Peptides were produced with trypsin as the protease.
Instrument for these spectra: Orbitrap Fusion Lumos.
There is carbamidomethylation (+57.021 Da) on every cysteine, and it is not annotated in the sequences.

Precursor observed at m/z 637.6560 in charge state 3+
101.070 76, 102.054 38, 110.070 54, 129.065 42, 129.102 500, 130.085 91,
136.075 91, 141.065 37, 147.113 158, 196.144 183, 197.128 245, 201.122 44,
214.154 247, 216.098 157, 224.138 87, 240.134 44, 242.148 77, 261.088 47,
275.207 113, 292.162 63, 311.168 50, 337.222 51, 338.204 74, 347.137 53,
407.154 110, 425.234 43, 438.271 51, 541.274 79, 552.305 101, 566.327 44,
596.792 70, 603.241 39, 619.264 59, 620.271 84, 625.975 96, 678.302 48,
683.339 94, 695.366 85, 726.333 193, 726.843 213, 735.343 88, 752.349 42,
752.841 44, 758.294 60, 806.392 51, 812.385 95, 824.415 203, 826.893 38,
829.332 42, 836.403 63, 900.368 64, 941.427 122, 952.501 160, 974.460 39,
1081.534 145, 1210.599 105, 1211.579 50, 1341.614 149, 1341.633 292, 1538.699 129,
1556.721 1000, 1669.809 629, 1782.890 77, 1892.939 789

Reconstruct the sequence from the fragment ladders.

The precursor at m/z 637.6560 with charge 3+ has a neutral mass of 1909.946 Da.

y series, C-terminal end first, starting from the mass of water plus a proton (19.018):
y1 147.113: +128.095 = K
y2 275.207: +128.094 = K
y3 438.271: +163.064 = Y
y4 566.327: +128.056 = Q
y5 695.366: +129.039 = E
y6 824.415: +129.049 = E
y7 952.501: +128.086 = K
y8 1081.534: +129.033 = E
y10 1341.633: +260.099 = a mass that would fit E + M, or P + Y
y12 1556.721: +215.088 = a mass that would fit N + T, or Q + S
y13 1669.809: +113.088 = L/I
y14 1782.890: +113.081 = L/I
From the last y ion to the intact peptide (MH+): 128.06 = Q

Together the steps give QLL{215.088}{260.099}EKEEQYKK, with each open stretch written as its mass. I and L are not distinguished.

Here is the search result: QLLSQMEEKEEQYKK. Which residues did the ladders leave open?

SQ weighs 215.091, for the gap of 215.088.
ME weighs 260.083, for the gap of 260.099.
Peptide mass: 1909.946 Da (calculated).

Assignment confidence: confident
Fragment ions:
mz,ion
101.070,a1
102.054,Imm-E
129.102,y1-H2O
130.085,y1-NH3
136.075,Imm-Y
147.113,y1
201.122,internal-LS
214.154,a2
216.098,internal-SQ
224.138,b2-H2O
242.148,b2
261.088,internal-ME
275.207,y2
292.162,internal-YK
337.222,b3-H2O
338.204,b3-NH3
347.137,internal-SQM
425.234,b4-NH3
438.271,y3
541.274,y8++
552.305,b5-H2O
566.327,y4
596.792,y9-H2O++
695.366,y5
726.333,y11-H2O++
726.843,y11-NH3++
735.343,y11++
806.392,y6-H2O
812.385,b7-H2O
824.415,y6
826.893,y13-NH3++
941.427,b8-H2O
952.501,y7
1081.534,y8
1210.599,y9
1341.633,y10
1538.699,y12-H2O
1556.721,y12
1669.809,y13
1782.890,y14